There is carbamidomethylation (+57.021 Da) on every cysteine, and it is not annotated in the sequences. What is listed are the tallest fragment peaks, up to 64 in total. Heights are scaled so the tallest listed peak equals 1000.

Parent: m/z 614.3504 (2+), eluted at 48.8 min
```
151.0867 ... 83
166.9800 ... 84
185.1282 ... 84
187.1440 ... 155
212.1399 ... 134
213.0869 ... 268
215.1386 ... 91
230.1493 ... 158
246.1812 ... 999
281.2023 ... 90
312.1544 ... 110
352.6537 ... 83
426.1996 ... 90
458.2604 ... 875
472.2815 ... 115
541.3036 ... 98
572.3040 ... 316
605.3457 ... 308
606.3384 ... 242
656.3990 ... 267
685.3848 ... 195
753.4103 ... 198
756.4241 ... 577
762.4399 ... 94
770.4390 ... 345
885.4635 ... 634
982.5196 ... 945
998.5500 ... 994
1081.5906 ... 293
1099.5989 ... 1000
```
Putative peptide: KTLEALNPDVK
Chance of being right: 99%
Cleavages seen: 9 of 10
From protein: Molybdopterin-synthase adenylyltransferase (moeB, O67348)
Neutral mass: 1226.686 Da
Residues whose order the peaks leave open: P8-D9
Fragment assignments:
  185.1282 int AL
  187.1440 int TL-CO
  212.1399 b2-H2O
  213.0869 int PD
  215.1386 int TL
  230.1493 b2
  246.1812 y2
  312.1544 int PDV
  426.1996 int NPDV
  458.2604 y4
  472.2815 b4
  541.3036 b10++
  572.3040 y5
  605.3457 precursor-H2O++
  656.3990 b6
  685.3848 y6
  753.4103 b7-NH3
  756.4241 y7
  770.4390 b7
  885.4635 y8
  982.5196 b9
  998.5500 y9
  1081.5906 b10
  1099.5989 y10

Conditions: Material from Aquifex aeolicus was analysed. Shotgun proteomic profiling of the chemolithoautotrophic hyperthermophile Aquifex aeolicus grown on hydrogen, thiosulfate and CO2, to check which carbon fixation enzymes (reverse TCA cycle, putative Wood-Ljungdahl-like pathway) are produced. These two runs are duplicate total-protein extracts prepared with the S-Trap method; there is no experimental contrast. The sample: strain: VF5; material: cells; medium: SME mineral medium with H2/CO2 and thiosulfate; time: late exponential phase; extract: soluble fraction. Protease for the digest: trypsin. Acquired on Q Exactive with HCD.